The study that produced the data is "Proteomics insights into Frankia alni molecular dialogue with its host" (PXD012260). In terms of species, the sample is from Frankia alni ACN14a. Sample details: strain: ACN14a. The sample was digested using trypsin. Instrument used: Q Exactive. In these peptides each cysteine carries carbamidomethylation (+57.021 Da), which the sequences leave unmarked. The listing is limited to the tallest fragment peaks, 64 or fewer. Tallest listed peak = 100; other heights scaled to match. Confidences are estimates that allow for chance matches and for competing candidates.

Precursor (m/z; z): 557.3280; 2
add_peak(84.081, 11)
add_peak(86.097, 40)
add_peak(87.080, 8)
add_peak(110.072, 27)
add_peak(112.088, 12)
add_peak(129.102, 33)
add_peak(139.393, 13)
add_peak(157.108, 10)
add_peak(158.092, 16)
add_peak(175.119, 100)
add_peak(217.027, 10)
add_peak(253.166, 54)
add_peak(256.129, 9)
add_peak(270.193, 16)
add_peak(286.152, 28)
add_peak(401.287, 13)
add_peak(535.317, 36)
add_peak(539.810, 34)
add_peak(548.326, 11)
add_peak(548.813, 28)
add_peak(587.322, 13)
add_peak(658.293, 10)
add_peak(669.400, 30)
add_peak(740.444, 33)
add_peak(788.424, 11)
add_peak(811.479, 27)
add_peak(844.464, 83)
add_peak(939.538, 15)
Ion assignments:
| m/z | ion |
|---|---|
| 86.097 | imm(L/I) |
| 112.088 | imm(R-17) |
| 157.108 | y(1)-18 |
| 158.092 | y(1)-17 |
| 175.119 | y(1) |
| 253.166 | b(2)-17 |
| 270.193 | b(2) |
| 286.152 | y(2)-17 |
| 548.326 | p-18(2+) |
| 548.813 | p-17(2+) |
| 587.322 | y(6) |
| 669.400 | b(7) |
| 740.444 | b(8) |
| 811.479 | b(9) |
| 844.464 | y(9) |
| 939.538 | b(10) |
Matches:
1) IRGTVAAAAQR (99%)
Molecular formula: C46H84N18O14
Error: +0.0 ppm
Matched intensity: 71%
Cleavages seen: 6 of 10
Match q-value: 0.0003
Measured neutral mass: 1112.641 Da